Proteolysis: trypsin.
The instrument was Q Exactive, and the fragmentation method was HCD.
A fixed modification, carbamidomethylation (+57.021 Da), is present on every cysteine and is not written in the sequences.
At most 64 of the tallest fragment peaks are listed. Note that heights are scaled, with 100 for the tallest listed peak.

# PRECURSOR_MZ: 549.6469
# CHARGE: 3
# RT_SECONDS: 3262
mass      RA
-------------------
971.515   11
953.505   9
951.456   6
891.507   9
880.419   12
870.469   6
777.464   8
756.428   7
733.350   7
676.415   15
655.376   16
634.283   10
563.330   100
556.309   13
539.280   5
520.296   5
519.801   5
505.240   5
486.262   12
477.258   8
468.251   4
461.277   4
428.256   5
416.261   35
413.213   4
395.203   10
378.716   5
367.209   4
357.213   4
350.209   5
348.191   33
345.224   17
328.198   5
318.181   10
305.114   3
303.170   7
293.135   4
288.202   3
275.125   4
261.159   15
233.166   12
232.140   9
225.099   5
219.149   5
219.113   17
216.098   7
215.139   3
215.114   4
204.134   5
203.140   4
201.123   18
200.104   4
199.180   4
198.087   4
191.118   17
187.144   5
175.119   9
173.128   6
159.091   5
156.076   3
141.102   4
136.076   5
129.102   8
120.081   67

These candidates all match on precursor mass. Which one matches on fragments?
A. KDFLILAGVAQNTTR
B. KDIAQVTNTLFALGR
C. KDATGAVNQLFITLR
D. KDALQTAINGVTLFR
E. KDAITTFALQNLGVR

B fits best.

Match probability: 99%
Assignments: 120.081 (imm. F) | 173.128 (int VT-28) | 175.119 (y1) | 187.144 (int TL-28) | 198.087 (int TN-18) | 200.104 (int AQ) | 201.123 (int VT) | 215.114 (y2-17) | 215.139 (int TL) | 216.098 (int TN) | 232.140 (y2) | 233.166 (int LF-28) | 261.159 (int LF) | 345.224 (y3) | 357.213 (b3) | 378.716 (b7^2) | 416.261 (y4) | 477.258 (b9-18^2) | 486.262 (b9^2) | 539.280 (b5-17) | 556.309 (b5) | 563.330 (y5) | 655.376 (b6) | 676.415 (y6) | 756.428 (b7) | 777.464 (y7) | 870.469 (b8) | 891.507 (y8) | 953.505 (b9-18) | 971.515 (b9)
Probably mixed in: FAFVEWDGK [z=2] - 204.134 (y2) | 219.113 (b2) | 505.240 (y4) | 634.283 (y5) | 733.350 (y6) | 880.419 (y7) | 951.456 (y8)